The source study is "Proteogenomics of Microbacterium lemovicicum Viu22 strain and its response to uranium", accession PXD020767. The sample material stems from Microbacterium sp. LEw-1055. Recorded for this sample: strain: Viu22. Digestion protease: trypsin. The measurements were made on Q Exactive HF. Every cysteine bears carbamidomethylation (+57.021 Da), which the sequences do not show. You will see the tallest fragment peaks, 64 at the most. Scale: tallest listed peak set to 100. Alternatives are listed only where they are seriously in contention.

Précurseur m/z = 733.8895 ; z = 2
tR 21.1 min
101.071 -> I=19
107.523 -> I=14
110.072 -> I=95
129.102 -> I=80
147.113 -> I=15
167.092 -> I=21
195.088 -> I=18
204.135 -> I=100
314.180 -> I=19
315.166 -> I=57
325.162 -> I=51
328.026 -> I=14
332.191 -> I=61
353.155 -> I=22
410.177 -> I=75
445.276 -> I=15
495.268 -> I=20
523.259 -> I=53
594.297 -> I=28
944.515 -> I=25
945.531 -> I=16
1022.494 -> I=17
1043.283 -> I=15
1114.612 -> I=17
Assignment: TGGHGIAQATQLQGK
ID confidence: 99%
Other contenders: nothing close
Formula: C61H103N21O21 | Theoretical neutral mass: 1465.7637 Da | Share of listed intensity explained: 93% | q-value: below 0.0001 | Stretches of unproven order: T1-H4, Q8-Q11
Ions assigned: y1 +K at 147.113; y2 +G at 204.135; y3 +Q at 332.191; y4 +L at 445.276; y9 at 944.515; y11 +GI at 1114.612; b4 at 353.155; b5 +G at 410.177; b6 +I at 523.259; b7 +A at 594.297; b11 at 1022.494; y1-H2O at 129.102; y3-H2O at 314.180; y3-NH3 at 315.166; a4 at 325.162; a6 at 495.268; int GH-CO at 167.092; int GH at 195.088; Q immonium at 101.071; H immonium at 110.072